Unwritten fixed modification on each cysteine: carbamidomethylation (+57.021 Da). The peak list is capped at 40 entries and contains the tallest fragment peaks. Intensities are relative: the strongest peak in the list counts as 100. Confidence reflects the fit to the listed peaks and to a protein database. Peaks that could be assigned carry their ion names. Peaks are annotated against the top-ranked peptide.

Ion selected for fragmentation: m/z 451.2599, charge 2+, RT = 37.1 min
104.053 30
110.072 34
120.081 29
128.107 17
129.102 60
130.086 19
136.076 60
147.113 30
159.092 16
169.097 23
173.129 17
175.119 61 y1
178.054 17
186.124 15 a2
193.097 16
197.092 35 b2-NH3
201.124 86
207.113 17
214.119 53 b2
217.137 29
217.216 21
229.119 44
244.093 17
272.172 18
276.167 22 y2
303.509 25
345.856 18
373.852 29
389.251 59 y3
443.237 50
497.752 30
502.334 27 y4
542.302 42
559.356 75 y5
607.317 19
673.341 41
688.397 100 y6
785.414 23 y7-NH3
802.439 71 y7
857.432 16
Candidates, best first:
1. VNEGLLTR: 0.99
Chemical formula: C38H68N12O13; Calculated mass: 900.5029 Da; Precursor mass error: +2.6 ppm; Explained intensity: 38%; Backbone bonds with an ion: 7 of 7; Source protein: DUF5057 domain-containing protein (KB449_05050, A0ABT6TBV2); Precursor neutral mass: 900.505 Da

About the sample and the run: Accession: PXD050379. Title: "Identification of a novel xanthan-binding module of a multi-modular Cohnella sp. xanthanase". Sample: Cohnella sp. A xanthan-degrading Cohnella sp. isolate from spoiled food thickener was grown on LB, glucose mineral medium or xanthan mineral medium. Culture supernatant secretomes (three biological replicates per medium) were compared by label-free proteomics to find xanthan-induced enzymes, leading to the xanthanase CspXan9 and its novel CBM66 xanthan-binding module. Sample conditions: strain: 56 VKM B-36720; genome: JAZDQE000000000; material: culture supernatant (secretome); extract: in-gel tryptic digest. Digest: trypsin. Data were collected with HCD fragmentation on Q Exactive HF.